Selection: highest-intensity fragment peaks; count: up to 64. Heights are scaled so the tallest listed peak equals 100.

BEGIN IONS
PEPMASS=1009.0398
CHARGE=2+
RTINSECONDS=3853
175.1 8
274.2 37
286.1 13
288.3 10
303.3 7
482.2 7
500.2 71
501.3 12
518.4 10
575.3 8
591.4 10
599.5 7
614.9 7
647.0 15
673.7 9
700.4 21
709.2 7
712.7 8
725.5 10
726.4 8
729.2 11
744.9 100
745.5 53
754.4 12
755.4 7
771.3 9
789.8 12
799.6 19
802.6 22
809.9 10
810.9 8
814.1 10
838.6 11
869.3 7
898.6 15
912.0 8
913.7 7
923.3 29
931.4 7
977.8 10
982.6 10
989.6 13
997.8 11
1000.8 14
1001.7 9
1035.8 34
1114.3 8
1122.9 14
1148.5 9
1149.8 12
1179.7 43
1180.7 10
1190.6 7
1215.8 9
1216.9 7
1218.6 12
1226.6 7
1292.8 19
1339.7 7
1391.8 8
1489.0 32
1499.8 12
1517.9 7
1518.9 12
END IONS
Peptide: GDIQDPVLGSHVVTVPEVR (very high)
Formula: C88H145N25O29
Mass error: +0.5 ppm
Bonds covered: 15 of 18
Measured neutral mass: 2016.065 Da
Residues the ladder does not order: G1-D2, G9-S10, P16-E17
Fragment ions:
  175.1 y1
  274.2 y2
  286.1 b3
  482.2 y4-H2O
  500.2 y4
  518.4 y9^2+
  599.5 y5
  647.0 y12^2+
  700.4 y6
  725.5 b7
  744.9 y14^2+
  799.6 y7
  802.6 y15^2+
  838.6 b8
  898.6 y8
  923.3 y17^2+
  982.6 b10
  1035.8 y9
  1179.7 y11
  1180.7 y11 iso1
  1190.6 a12
  1218.6 b12
  1292.8 y12
  1391.8 y13
  1489.0 y14
  1499.8 b15-H2O
  1517.9 b15

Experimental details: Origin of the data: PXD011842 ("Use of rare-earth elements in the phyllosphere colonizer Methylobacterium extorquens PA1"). Material from Methylorubrum extorquens PA1 was analysed. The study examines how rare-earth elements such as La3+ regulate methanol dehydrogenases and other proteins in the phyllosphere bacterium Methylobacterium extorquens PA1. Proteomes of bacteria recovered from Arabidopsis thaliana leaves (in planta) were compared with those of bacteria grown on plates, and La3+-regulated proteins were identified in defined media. Experimental condition: strain: PA1; material: bacterial cells. Proteolysis: trypsin. Recorded with HCD fragmentation (instrument: Orbitrap Fusion). Expect fragment mass errors of up to 0.5 m/z.